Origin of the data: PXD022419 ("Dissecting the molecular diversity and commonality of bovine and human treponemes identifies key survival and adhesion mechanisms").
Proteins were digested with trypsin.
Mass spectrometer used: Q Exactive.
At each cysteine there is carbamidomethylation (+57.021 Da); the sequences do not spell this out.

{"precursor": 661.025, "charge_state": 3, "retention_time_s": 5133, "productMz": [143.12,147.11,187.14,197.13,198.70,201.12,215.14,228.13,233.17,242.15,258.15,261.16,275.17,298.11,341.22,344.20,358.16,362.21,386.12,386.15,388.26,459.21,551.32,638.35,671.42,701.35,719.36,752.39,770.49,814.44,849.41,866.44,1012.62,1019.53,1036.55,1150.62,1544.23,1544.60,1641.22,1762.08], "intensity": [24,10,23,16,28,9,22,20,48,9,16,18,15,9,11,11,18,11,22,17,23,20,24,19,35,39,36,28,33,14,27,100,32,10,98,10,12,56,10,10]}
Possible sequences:
- LFTLEDILGINNSYLQK, 99%
Mods: none; Formula: C91H145N21O28; Matched intensity: 68%; Bonds covered: 11 of 16; Source protein: Flagellar motor switch protein FliG (FUT82_13045, A0A0B7GRG0); Protein positions: 252-268; Neutral mass: 1980.053 Da; Residues whose order the peaks leave open: L1-F2, L4-D6, G9-I10
Ions assigned:
| m/z | ion |
|---|---|
| 147.11 | y1 |
| 275.17 | y2 |
| 388.26 | y3 |
| 551.32 | y4 |
| 638.35 | y5 |
| 752.39 | y6 |
| 866.44 | y7 |
| 1036.55 | y9 |
| 261.16 | b2 |
| 362.21 | b3 |
| 719.36 | b6 |
| 258.15 | y2-17 |
| 849.41 | y7-17 |
| 1019.53 | y9-17 |
| 344.20 | b3-18 |
| 701.35 | b6-18 |
| 814.44 | b7-18 |
| 233.17 | a2 |
| 187.14 | internal-TL-28 |
| 197.13 | internal-TL-18 |
| 215.14 | internal-TL |
| 228.13 | internal-IN |
| 242.15 | internal-LQ |
| 358.16 | internal-LED |
| 459.21 | internal-TLED |